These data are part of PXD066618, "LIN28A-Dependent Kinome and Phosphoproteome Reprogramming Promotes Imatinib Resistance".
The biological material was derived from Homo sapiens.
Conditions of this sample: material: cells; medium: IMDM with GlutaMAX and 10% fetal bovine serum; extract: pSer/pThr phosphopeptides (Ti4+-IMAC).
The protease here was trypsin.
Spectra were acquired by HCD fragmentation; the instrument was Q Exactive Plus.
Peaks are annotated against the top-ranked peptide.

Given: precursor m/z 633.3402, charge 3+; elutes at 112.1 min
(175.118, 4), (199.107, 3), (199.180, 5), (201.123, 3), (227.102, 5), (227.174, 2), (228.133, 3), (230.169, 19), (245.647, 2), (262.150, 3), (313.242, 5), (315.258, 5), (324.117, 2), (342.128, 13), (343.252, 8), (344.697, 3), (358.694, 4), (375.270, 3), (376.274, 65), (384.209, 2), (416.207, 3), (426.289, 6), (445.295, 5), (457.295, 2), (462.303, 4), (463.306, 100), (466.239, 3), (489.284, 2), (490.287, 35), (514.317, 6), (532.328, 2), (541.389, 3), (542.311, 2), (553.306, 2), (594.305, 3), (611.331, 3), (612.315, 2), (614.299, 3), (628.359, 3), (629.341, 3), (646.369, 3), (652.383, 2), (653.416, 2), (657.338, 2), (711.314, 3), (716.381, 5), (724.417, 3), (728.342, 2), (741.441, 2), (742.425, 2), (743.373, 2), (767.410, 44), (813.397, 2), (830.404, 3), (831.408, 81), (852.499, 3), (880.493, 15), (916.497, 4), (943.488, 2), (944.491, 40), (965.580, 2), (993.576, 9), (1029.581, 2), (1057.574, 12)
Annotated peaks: 199.107 -> int(PE-CO); 199.180 -> int(II-CO); 227.102 -> int(PE); 227.174 -> int(II); 228.133 -> int(IN); 230.169 -> tag ion; 315.258 -> a1; 324.117 -> int(PED-H2O); 342.128 -> int(PED); 343.252 -> b1; 376.274 -> y1; 426.289 -> b2-CH4SO; 445.295 -> y2-H2O; 463.306 -> y2; 490.287 -> b2; 614.299 -> y3; 652.383 -> b4-CH4SO; 711.314 -> y4-NH3; 716.381 -> b4; 728.342 -> y4; 767.410 -> b5-CH4SO; 813.397 -> b5-H2O; 831.408 -> b5; 880.493 -> b6-CH4SO; 916.497 -> a6; 944.491 -> b6; 993.576 -> b7-CH4SO; 1029.581 -> a7; 1057.574 -> b7
Match: [TMT6plex]-IM[Oxidation]PEDIIINC[Trioxidation]SK[TMT6plex]
How sure: 90%
Other candidates: none found
Calculated mass: 1896.9942 Da; Intensity explained: 84%; Cleavages seen: 10 of 11; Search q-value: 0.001; Protein: DNA topoisomerase 1 (TOP1, P11387); Position in protein: 377-388; Protein's organism: Homo sapiens; Residues whose order the peaks leave open: P3-E4